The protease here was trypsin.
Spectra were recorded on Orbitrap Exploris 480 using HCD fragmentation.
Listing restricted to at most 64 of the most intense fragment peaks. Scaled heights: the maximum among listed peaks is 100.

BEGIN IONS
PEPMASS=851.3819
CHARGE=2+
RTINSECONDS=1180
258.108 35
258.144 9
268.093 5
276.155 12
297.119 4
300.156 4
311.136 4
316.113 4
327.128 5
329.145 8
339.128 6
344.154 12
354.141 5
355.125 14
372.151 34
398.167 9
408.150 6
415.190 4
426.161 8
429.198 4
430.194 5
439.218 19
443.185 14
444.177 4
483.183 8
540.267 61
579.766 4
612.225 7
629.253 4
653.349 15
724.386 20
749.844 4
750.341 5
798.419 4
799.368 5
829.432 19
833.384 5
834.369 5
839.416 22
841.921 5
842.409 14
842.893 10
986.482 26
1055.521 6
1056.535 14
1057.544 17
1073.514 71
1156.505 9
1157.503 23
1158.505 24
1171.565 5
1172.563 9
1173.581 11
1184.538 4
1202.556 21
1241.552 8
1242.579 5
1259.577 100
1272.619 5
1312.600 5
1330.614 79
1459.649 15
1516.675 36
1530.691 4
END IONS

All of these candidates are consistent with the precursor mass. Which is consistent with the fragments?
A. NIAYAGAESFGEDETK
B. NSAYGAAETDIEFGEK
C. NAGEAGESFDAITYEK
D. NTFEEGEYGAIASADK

C, sequence NAGEAGESFDAITYEK. b and y ion matches: 0 for A, 1 for B, 16 for C and 0 for D.

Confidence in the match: 99%
Assigned peaks:
internal-AGE 258.108
y2-H2O 258.144
y2 276.155
internal-DAI 300.156
internal-AGEA 329.145
a4 344.154
b4-H2O 354.141
b4-NH3 355.125
b4 372.151
a5 415.190
b5-NH3 426.161
y3 439.218
b5 443.185
b6-NH3 483.183
y4 540.267
b7-NH3 612.225
b7 629.253
y5 653.349
y6 724.386
y14-H2O 2+ 749.844
y14-H2O 2+ M+1 750.341
y7 839.416
y8 986.482
y9 1073.514
y10-H2O 1184.538
y10 1202.556
y11 1259.577
y12-H2O 1312.600
y12 1330.614
y13 1459.649
y14 1516.675